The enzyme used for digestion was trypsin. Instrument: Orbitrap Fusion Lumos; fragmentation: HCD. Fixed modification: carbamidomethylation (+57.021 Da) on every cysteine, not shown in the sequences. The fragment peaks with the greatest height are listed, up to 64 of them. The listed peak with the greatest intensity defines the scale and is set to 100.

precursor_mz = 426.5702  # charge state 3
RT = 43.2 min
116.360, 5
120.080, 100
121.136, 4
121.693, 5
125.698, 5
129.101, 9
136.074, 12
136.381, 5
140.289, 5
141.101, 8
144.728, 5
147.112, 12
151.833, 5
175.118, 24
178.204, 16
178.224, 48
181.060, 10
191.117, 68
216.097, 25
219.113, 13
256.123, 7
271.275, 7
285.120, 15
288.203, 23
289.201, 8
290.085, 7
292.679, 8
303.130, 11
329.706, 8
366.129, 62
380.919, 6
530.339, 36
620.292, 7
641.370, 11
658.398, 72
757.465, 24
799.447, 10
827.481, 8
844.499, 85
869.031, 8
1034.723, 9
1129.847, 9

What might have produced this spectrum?
AFSQSVQK[GG]IR
Confidence: 99%
Competing matches: n/a

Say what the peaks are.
[(120.08, "imm(F)"), (844.50, "y6+"), (658.40, "y4+"), (191.12, "a2+"), (530.34, "y3+"), (216.10, "internal-SQ"), (175.12, "y1+"), (757.47, "y5+"), (288.20, "y2+"), (285.12, "internal-SQS-H2O"), (219.11, "b2+"), (641.37, "y4-NH3+"), (303.13, "internal-SQS"), (329.71, "y4++"), (827.48, "y6-NH3+")]

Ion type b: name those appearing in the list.
b2.

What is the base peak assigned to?
m/z 120.080 = imm(F); the immonium ion of phenylalanine.

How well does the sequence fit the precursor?
The error is 0.0 ppm relative to the theoretical m/z of 426.5702.